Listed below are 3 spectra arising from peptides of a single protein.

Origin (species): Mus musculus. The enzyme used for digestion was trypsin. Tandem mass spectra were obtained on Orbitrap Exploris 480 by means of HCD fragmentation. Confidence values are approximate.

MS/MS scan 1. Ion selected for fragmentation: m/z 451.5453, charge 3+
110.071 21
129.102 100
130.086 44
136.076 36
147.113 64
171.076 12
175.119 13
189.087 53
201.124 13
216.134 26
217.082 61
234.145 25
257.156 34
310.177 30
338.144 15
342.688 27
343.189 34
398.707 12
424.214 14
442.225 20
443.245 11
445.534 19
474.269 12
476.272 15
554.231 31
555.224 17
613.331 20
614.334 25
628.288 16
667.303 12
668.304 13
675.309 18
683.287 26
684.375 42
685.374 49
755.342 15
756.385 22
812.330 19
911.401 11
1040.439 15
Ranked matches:
#1 PSKEVEEDEYK: near certain, 99%
Interpreted peaks:
129.102,y1-H2O
147.113,y1
130.086,y1-NH3
136.076,Imm-Y
310.177,y2
683.287,y5
442.225,b4
812.330,y6
628.288,y10++
1040.439,y8
424.214,b4-H2O
911.401,y7

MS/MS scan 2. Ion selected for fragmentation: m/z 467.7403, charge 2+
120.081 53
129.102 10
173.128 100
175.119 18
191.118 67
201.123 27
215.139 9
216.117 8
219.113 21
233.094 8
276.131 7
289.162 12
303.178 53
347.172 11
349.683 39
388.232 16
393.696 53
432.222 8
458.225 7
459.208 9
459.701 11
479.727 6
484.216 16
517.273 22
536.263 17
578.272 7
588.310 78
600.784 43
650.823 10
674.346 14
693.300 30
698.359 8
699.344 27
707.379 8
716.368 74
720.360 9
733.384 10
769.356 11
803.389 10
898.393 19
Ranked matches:
#1 AFQAEVNR: near certain, 99%
Interpreted peaks:
588.310,y5
716.368,y6
191.118,a2
120.081,Imm-F
349.683,y6-H2O++
699.344,y6-NH3
517.273,y4
219.113,b2
175.119,y1
388.232,y3
289.162,y2
347.172,b3
698.359,y6-H2O
432.222,y7++

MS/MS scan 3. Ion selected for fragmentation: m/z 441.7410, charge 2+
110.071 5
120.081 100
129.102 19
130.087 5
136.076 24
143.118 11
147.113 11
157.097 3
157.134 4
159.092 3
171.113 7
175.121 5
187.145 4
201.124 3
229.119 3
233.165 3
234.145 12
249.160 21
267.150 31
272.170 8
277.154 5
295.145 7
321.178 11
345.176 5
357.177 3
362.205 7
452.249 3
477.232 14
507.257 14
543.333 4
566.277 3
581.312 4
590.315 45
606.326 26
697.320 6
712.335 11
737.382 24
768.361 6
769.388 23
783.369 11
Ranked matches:
#1 IYVWSSK: near certain, 99%
Interpreted peaks:
606.326,y5
136.076,Imm-Y
769.388,y6
249.160,a2
129.102,y1-H2O
507.257,y4
234.145,y2
321.178,y3
147.113,y1
277.154,b2
130.087,y1-NH3
159.092,Imm-W

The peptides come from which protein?
Endoplasmin (Hsp90b1, P08113).

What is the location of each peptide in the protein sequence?
AFQAEVNR (77-84), IYVWSSK (279-285), PSKEVEEDEYK (346-356).

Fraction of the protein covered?
Coverage by residue: 26 of 802 (3%).